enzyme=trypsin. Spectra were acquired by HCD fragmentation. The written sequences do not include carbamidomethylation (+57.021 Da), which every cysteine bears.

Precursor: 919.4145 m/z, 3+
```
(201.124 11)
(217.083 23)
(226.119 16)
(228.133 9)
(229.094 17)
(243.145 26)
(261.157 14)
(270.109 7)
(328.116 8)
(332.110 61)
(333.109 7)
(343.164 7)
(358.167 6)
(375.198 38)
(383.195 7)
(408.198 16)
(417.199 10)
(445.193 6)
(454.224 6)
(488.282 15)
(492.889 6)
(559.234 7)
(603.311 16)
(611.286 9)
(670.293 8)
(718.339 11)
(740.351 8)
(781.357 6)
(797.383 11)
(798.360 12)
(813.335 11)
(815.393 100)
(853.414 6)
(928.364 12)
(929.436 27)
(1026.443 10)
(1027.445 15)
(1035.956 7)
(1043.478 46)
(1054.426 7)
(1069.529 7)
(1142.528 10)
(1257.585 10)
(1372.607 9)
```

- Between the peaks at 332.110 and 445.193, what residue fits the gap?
  For a gap of 113.083, the match is leucine or isoleucine (L/I), with residue mass 113.084.

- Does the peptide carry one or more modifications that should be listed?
  No, nothing to report.

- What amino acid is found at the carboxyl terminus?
  Lysine [K].

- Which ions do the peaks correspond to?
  {"y7": 815.393, "b3": 332.110, "y9": 1043.478, "y3": 375.198, "y8": 929.436, "y2-H2O": 243.145, "b2": 217.083, "internal NN": 229.094, "y5": 603.311, "y7++": 408.198, "y4": 488.282, "y2": 261.157, "y7-NH3": 798.360, "y6": 718.339, "y7-H2O": 797.383, "y10": 1142.528, "y11": 1257.585, "a4": 417.199, "y9-NH3": 1026.443, "y12": 1372.607, "internal IN": 228.133, "internal PDD": 328.116, "b6-NH3": 670.293, "b10": 1069.529, "internal DIN": 343.164, "b5": 559.234, "internal PGDI": 383.195, "internal PGD": 270.109, "b4": 445.193, "y3-NH3": 358.167}

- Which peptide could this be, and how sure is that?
  SEDINKPGDINNSDDVNNPDDINNK
Confidence: confident, 99%
Close rivals: n/a

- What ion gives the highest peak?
  m/z 815.393 is due to y7, that is, the last 7 residues (PDDINNK), charge 1+.

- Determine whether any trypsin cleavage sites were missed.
  Count: 0.